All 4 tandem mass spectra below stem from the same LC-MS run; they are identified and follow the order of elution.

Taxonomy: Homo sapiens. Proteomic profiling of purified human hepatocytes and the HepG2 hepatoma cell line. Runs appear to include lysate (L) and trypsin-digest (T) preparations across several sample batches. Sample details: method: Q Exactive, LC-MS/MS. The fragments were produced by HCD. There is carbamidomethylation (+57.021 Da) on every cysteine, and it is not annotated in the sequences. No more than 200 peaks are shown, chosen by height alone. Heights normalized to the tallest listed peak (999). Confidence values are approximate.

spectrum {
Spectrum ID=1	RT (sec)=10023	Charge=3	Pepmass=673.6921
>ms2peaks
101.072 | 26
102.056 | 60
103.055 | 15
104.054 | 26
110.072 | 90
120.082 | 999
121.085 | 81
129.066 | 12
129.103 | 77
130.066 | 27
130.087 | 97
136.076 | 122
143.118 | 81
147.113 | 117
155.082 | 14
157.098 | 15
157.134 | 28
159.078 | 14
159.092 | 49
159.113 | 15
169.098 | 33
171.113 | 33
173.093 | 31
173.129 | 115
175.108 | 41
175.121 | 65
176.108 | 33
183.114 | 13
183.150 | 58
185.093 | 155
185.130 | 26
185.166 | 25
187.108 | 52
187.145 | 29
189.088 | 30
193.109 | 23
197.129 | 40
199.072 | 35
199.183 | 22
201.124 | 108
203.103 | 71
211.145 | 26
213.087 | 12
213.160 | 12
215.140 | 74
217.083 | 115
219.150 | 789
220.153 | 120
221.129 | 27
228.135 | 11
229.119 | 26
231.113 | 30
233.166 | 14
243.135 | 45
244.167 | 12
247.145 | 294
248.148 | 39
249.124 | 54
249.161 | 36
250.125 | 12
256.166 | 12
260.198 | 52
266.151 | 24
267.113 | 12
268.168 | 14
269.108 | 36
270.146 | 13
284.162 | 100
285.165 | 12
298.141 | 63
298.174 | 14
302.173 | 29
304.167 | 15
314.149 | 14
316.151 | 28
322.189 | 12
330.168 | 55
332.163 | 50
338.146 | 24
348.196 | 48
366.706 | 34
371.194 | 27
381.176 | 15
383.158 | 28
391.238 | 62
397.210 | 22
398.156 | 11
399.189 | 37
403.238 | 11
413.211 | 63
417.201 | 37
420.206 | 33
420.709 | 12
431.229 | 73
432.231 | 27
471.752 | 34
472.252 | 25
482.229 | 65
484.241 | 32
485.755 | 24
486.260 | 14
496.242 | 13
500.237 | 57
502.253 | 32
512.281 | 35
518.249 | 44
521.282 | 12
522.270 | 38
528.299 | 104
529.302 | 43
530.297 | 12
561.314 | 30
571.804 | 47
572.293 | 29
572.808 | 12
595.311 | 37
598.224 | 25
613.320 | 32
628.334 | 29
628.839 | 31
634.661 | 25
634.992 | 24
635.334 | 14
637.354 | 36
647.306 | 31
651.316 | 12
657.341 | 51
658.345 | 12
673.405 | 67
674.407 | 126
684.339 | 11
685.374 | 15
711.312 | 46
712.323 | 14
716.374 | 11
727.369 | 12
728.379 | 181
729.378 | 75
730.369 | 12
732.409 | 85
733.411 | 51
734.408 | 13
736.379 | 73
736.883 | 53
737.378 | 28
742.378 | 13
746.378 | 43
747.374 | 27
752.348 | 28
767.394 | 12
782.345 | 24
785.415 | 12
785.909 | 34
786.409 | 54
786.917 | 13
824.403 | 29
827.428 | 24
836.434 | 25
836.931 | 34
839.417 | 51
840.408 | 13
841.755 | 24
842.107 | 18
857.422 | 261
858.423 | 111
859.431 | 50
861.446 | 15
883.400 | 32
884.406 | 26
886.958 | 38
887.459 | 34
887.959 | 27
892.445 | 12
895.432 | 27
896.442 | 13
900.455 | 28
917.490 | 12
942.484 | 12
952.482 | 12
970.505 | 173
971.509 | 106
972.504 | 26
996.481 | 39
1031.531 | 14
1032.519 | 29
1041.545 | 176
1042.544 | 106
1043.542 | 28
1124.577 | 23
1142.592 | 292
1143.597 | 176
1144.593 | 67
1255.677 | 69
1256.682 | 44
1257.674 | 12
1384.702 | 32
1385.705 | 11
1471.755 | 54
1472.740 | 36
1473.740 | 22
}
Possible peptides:
1. VFTTVSEITAIEAEHMLK (confidence 99%)
Peak annotations:
102.056	immonium E
104.054	immonium M
110.072	immonium H
120.082	immonium F
121.085	immonium F iso1
129.103	y(1)-H2O
130.087	y(1)-NH3
147.113	y(1)
155.082	internal-TA-H2O
157.134	internal-AI-CO
159.113	internal-VS-CO
169.098	internal-VS-H2O
173.093	internal-TA
173.129	internal-TV-CO
175.108	internal-TT-CO
183.114	internal-TV-H2O
185.093	internal-TT-H2O
185.130	internal-AI
187.108	internal-VS
187.145	internal-IT-CO
189.088	internal-SE-CO
197.129	internal-IT-H2O
199.072	internal-SE-H2O
201.124	internal-TV
203.103	internal-TT
215.140	internal-IT
217.083	internal-SE
219.150	a(2)
220.153	a(2) iso1
221.129	internal-FT-CO
231.113	internal-FT-H2O
243.135	internal-EI
247.145	b(2)
248.148	b(2) iso1
249.124	internal-FT
250.125	internal-FT iso1
260.198	y(2)
269.108	internal-HM
284.162	internal-TTV-H2O
285.165	internal-TTV-H2O iso1
298.141	internal-VSE-H2O
302.173	internal-TTV
316.151	internal-VSE
330.168	internal-SEI
338.146	internal-AEH
348.196	b(3)
391.238	y(3)
417.201	internal-TVSE
420.206	y(7)-H2O^2
420.709	y(7)-H2O^2 iso1
431.229	b(4)-H2O
432.231	b(4)-H2O iso1
485.755	y(8)^2
486.260	y(8)^2 iso1
528.299	y(4)
529.302	y(4) iso1
530.297	b(5)-H2O
571.804	y(10)^2
657.341	y(5)
658.345	y(5) iso1
727.369	y(13)-H2O^2
728.379	y(6)
729.378	y(6) iso1
736.379	y(13)^2
736.883	y(13)^2 iso1
737.378	y(13)^2 iso2
746.378	b(7)-H2O
747.374	b(7)-H2O iso1
785.909	y(14)^2
786.409	y(14)^2 iso1
786.917	y(14)^2 iso2
827.428	y(15)-H2O^2
836.434	y(15)^2
836.931	y(15)^2 iso1
839.417	y(7)-H2O
857.422	y(7)
858.423	y(7) iso1
859.431	y(7) iso2
886.958	y(16)^2
887.459	y(16)^2 iso1
887.959	y(16)^2 iso2
970.505	y(8)
971.509	y(8) iso1
972.504	y(8) iso2
1041.545	y(9)
1042.544	y(9) iso1
1043.542	y(9) iso2
1124.577	y(10)-H2O
1142.592	y(10)
1143.597	y(10) iso1
1144.593	y(10) iso2
1255.677	y(11)
1256.682	y(11) iso1
1471.755	y(13)

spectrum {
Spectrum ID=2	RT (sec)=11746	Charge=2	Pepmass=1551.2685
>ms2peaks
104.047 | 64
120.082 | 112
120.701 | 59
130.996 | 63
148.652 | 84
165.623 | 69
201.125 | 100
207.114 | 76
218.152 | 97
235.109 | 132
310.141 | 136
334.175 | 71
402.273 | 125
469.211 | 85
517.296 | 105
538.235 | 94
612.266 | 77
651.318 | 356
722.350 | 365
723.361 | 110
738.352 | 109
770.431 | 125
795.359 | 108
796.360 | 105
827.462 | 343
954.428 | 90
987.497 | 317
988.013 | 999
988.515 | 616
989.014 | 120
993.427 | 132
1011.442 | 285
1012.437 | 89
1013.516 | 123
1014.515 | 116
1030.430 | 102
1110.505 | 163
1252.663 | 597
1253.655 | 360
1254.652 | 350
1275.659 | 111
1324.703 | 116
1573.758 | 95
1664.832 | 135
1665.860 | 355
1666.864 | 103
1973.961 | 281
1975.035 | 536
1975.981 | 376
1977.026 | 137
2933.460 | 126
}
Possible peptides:
1. SFVTSFSGSEVPPDPMLAPAAGEGPGVDLAAK (confidence 90%)
Peak annotations:
120.082	immonium F
201.125	y(2)-NH3
207.114	a(2)
218.152	y(2)
235.109	b(2)
310.141	internal-PPD
334.175	b(3)
402.273	y(4)
517.296	y(5)
651.318	b(6)-H2O
738.352	b(7)-H2O
770.431	y(8)
795.359	b(8)-H2O
796.360	b(8)-H2O iso1
827.462	y(9)
987.497	y(21)^2
1011.442	b(10)-H2O
1012.437	b(10)-H2O iso1
1013.516	y(11)
1014.515	y(11) iso1
1110.505	b(11)-H2O
1252.663	y(14)
1664.832	y(18)
1973.961	y(21)

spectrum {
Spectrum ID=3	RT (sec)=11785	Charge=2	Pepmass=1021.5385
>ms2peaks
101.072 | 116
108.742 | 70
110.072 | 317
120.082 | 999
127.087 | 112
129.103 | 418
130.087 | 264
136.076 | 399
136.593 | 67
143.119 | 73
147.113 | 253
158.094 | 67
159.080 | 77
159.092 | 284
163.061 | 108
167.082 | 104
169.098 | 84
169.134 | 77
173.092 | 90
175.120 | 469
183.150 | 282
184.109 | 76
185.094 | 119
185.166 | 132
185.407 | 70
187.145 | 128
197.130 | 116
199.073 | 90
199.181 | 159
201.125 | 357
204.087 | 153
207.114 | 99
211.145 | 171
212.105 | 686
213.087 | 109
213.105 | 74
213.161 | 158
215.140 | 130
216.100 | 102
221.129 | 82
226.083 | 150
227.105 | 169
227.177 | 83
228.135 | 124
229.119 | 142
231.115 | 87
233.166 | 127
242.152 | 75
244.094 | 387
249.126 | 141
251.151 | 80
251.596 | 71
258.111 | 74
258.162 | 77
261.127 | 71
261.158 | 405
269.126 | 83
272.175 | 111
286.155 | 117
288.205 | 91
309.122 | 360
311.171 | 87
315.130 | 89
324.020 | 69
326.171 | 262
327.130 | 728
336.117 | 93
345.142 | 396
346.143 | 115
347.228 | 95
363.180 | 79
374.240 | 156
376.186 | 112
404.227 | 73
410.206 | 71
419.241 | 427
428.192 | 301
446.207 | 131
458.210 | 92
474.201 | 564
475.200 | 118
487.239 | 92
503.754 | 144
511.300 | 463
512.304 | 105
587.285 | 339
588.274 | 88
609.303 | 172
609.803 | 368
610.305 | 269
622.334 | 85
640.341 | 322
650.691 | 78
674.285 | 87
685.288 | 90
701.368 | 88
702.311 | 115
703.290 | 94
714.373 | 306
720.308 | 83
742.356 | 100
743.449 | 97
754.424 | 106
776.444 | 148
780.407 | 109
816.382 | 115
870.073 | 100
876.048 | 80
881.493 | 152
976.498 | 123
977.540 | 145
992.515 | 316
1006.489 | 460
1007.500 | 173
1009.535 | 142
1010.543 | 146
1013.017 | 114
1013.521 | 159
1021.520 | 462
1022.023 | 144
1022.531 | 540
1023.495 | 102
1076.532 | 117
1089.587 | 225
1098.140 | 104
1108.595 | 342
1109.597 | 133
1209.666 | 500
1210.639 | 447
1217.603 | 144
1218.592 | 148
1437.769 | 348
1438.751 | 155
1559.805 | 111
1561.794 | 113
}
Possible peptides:
1. ENTFLDLTVQQIEHLNK (confidence 99%)
Peak annotations:
101.072	immonium Q
110.072	immonium H
120.082	immonium F
129.103	y(1)-H2O
130.087	y(1)-NH3
147.113	y(1)
216.100	a(2)
226.083	b(2)-H2O
244.094	b(2)
261.158	y(2)
327.130	b(3)-H2O
345.142	b(3)
346.143	b(3) iso1
374.240	y(3)
376.186	internal-FLD
474.201	b(4)-H2O
475.200	b(4)-H2O iso1
511.300	y(4)
512.304	y(4) iso1
587.285	b(5)-H2O
588.274	b(5)-NH3
622.334	y(5)-H2O
640.341	y(5)
702.311	b(6)-H2O
703.290	b(6)-NH3
720.308	b(6)
816.382	b(7)-NH3
881.493	y(7)
992.515	y(8)-NH3
1009.535	y(8)
1010.543	y(8) iso1
1013.017	p-NH3^2
1013.521	p-NH3^2 iso1
1108.595	y(9)
1109.597	y(9) iso1
1209.666	y(10)
1437.769	y(12)

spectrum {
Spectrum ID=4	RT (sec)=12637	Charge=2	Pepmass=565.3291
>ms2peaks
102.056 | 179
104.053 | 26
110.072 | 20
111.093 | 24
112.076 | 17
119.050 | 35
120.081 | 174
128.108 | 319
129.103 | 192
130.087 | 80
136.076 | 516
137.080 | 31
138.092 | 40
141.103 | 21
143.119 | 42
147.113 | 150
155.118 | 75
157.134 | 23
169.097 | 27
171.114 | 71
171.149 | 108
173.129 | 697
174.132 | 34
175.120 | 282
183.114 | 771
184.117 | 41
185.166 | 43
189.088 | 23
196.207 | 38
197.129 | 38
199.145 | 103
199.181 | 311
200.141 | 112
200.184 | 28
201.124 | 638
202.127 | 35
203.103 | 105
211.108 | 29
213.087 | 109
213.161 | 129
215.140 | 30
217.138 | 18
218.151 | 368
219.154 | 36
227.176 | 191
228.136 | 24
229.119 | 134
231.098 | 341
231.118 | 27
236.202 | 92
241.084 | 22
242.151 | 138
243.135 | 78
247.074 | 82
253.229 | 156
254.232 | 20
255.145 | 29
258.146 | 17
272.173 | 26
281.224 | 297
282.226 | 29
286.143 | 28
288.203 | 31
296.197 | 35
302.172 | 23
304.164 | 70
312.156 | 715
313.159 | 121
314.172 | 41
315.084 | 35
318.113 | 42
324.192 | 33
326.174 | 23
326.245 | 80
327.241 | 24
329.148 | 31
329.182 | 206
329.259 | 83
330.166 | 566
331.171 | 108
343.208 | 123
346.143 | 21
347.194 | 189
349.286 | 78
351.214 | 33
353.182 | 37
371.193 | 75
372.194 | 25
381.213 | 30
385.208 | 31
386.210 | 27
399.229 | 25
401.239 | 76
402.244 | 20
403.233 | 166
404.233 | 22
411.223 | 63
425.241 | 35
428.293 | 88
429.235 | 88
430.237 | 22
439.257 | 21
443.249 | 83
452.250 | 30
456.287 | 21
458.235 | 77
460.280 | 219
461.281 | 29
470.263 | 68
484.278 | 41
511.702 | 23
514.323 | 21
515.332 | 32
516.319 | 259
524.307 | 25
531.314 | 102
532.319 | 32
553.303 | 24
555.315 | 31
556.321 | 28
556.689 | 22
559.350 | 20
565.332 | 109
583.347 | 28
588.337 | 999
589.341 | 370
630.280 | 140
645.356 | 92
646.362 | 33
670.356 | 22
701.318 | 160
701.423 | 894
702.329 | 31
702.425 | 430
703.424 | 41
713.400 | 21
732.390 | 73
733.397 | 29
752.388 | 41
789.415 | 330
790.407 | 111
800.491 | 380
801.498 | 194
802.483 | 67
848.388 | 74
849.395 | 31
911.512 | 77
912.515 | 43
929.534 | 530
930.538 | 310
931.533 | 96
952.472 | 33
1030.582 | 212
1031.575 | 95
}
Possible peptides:
1. VTEVLGALEAK (confidence 99%)
Peak annotations:
102.056	immonium E
129.103	y(1)-H2O
130.087	y(1)-NH3
143.119	internal-LG-CO
147.113	y(1)
171.114	internal-LG
173.129	a(2)
174.132	a(2) iso1
183.114	b(2)-H2O
184.117	b(2)-H2O iso1
185.166	internal-VL-CO
200.141	y(2)-H2O
201.124	b(2)
202.127	b(2) iso1
203.103	internal-TE-CO
211.108	internal-EV-H2O
213.087	internal-TE-H2O
213.161	internal-VL
215.140	internal-LE-CO
218.151	y(2)
219.154	y(2) iso1
229.119	internal-EV
231.098	internal-TE
242.151	internal-LGA
243.135	internal-LE
302.172	a(3)
312.156	b(3)-H2O
313.159	b(3)-H2O iso1
314.172	internal-ALE
329.182	y(3)-H2O
330.166	b(3)
331.171	b(3) iso1
347.194	y(3)
351.214	y(7)^2
371.193	internal-GALE
372.194	internal-GALE iso1
385.208	internal-ALEA
401.239	a(4)
402.244	a(4) iso1
411.223	b(4)-H2O
429.235	b(4)
430.237	b(4) iso1
443.249	y(4)-NH3
460.280	y(4)
461.281	y(4) iso1
524.307	b(5)-H2O
531.314	y(5)
532.319	y(5) iso1
565.332	p^2
588.337	y(6)
589.341	y(6) iso1
701.423	y(7)
702.425	y(7) iso1
703.424	y(7) iso2
800.491	y(8)
801.498	y(8) iso1
929.534	y(9)
930.538	y(9) iso1
931.533	y(9) iso2
1030.582	y(10)